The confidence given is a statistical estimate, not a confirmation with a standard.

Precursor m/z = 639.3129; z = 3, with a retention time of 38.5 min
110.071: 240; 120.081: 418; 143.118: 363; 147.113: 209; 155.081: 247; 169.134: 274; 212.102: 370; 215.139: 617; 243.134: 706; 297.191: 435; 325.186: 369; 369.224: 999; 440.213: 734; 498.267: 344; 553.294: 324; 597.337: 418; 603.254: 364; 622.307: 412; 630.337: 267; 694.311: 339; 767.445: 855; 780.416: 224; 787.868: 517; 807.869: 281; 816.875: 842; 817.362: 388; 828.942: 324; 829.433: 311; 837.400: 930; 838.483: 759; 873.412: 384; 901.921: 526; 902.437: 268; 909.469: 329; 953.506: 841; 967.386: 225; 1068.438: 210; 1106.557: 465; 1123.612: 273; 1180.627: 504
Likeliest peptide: IEVAEMHGELIEFNER
P(correct): 0.90
PTMs: none; Precursor mass error: +1.2 ppm; Backbone bonds with an ion: 5 of 15; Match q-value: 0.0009; Cleavage: one end was not made by the enzyme; Stretches of unproven order: A4-M6, H7-I11, E12-R16
Annotation:
837.40,y14 2+
243.13,b2
215.14,a2
901.92,y15 2+
787.87,y13 2+
120.08,Imm-F
622.31,y10 2+
694.31,y5
902.44,y15 2+ 13C
110.07,Imm-H

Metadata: Sample conditions: run type: standard; material: synthetic tryptic peptide pool. The mass spectrometer used was Orbitrap Fusion ETD, with HCD as the fragmentation method. These are synthetic peptides, not a digest.